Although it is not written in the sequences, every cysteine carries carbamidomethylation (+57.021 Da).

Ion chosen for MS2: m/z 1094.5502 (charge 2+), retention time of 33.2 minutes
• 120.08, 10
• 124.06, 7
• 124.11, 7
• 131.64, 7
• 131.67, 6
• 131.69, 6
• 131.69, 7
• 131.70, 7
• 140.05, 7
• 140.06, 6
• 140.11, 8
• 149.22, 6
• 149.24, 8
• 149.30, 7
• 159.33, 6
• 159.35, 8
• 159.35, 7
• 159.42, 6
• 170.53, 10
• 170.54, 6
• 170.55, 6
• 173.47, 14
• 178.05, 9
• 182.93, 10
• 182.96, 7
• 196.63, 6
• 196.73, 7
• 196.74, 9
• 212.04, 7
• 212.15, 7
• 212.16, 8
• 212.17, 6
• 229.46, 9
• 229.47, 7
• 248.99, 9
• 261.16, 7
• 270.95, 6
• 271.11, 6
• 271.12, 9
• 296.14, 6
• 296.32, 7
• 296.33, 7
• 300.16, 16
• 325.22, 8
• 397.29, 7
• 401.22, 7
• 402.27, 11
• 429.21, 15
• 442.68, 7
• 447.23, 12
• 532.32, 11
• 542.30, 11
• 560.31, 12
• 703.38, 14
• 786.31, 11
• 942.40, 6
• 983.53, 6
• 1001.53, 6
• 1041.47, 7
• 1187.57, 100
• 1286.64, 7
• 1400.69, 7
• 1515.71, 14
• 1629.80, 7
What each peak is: 1187.57 is y11 | 300.16 is b3 | 429.21 is b4-H2O | 1515.71 is y14 | 703.38 is y6 | 560.31 is b5 | 447.23 is b4 | 542.30 is b5-H2O | 402.27 is y4 | 532.32 is a5 | 120.08 is F immonium | 1400.69 is y13 | 1286.64 is y12 | 983.53 is b9-H2O | 1001.53 is b9
Rank 1: EGLFLIDNVPANSDWDGVVK (90%)
PTMs: none; Formula: C99H150N24O32; Monoisotopic mass: 2187.0848 Da; Explained intensity: 41%; Cleavages seen: 9 of 19; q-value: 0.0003; Cleavage: one end was not made by the enzyme; Order not shown by the fragments: E1-L3, P10-D14, W15-D16, G17-K20

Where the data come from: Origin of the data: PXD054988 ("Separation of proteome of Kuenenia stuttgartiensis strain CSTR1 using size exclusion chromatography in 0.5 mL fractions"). Taxonomy: Candidatus Kuenenia stuttgartensis. Recorded for this sample: run type: fraction series; strain: CSTR1; material: cell extract; extract: size exclusion fraction F18 (0.5 mL); fraction: F18. Peptides were generated by digestion with trypsin. Which instrument and fragmentation? Orbitrap Fusion and HCD.